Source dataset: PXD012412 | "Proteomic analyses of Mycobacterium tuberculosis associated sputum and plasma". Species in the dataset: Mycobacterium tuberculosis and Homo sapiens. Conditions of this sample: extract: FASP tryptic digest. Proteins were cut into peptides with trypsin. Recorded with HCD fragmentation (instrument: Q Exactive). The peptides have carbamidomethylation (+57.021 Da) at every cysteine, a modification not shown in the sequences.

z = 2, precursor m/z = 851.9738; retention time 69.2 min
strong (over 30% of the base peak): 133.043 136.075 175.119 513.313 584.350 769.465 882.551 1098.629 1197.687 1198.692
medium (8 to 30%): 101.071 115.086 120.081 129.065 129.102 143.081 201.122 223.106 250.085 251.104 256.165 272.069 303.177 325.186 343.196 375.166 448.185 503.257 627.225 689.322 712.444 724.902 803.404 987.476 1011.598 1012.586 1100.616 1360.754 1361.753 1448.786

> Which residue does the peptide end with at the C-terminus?
Arginine (R).

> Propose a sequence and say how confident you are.
AALSYVSEIGKAPLQR
P(correct): 0.99
Other candidates: none found

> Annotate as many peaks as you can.
1098.629  y10
769.465  y7
513.313  y4
136.075  Imm-Y
882.551  y8
1198.692  y11 M+1
584.350  y5
1197.687  y11
175.119  y1
325.186  b4-H2O
1011.598  y9
303.177  y2
343.196  b4
256.165  b3
1361.753  y12 M+1
201.122  internal LS
251.104  internal SY
143.081  b2
101.071  Imm-Q
223.106  internal SY-CO
712.444  y6
115.086  a2
1360.754  y12

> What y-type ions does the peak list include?
y1, y2, y4, y5, y6, y7, y8, y9, y10, y11 and y12.